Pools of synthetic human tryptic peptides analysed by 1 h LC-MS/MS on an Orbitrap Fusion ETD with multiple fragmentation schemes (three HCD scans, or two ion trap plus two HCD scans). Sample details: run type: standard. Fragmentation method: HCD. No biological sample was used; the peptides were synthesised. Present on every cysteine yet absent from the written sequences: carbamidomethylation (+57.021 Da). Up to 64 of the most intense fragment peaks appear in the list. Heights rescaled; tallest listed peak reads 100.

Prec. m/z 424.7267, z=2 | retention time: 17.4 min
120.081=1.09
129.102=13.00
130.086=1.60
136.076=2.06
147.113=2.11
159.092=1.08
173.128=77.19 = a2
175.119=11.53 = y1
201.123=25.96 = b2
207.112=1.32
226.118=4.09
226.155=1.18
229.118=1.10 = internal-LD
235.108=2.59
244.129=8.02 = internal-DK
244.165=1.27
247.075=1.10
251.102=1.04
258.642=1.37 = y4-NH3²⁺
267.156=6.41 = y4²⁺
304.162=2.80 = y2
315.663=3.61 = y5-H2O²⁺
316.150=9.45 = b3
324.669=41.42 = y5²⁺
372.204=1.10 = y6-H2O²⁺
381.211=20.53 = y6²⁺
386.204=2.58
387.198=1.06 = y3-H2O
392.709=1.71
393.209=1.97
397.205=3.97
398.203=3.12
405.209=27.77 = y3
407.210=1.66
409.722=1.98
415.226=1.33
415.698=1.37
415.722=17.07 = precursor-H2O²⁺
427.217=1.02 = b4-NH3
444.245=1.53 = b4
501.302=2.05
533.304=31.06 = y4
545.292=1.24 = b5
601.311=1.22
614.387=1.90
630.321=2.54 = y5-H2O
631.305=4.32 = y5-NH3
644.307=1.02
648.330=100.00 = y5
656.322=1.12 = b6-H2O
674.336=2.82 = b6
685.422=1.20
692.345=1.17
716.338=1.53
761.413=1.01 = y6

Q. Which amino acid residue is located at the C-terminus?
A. R = arginine.

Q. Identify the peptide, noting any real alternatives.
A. SLDKTER
Certainty: near certain
Close rivals: n/a

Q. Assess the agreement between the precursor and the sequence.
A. -1.3 ppm, based on a calculated m/z of 424.7272.